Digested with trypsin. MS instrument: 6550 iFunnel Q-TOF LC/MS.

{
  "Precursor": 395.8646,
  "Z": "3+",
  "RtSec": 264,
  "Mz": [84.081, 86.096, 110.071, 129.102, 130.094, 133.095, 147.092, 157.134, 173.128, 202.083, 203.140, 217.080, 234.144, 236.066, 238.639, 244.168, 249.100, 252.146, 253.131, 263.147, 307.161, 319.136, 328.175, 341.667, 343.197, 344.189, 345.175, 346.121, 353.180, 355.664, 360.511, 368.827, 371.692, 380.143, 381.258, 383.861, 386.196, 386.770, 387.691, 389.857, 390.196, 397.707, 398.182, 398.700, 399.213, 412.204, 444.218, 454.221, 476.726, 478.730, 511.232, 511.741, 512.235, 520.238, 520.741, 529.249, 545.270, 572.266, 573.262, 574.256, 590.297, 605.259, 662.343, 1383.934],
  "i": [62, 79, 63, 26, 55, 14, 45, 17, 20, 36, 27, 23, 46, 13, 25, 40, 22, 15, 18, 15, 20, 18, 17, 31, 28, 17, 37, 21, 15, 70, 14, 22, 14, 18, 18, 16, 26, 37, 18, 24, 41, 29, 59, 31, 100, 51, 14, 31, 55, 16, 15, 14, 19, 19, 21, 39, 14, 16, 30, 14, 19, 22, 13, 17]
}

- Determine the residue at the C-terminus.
  Lysine (K)

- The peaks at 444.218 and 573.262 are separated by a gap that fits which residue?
  Subtraction gives 129.044, which matches the residue mass of glutamate (E) (129.043).

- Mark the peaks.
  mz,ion
234.14,y2
238.64,y4²⁺
371.69,y6²⁺
444.22,b4
573.26,b5
355.66,b6²⁺
412.20,b7²⁺
476.73,b8²⁺
520.24,b9²⁺
129.10,y1-H2O
345.18,y3-H2O
511.23,b9-H2O²⁺
389.86,precursor-H2O³⁺
84.08,K-NH3 immonium
86.10,L/I immonium
110.07,H immonium
520.74,b9²⁺+i

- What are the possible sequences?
    GRETEHLESK, very high, 99%

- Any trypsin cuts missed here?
  No cut occurred after R2, so the count is 1.

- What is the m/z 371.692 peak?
  The ion observed at m/z 371.692 is y6²⁺. It represents the last 6 residues (EHLESK), charge 2+.

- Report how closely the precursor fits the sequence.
  Calc. m/z 395.8668, error -5.6 ppm.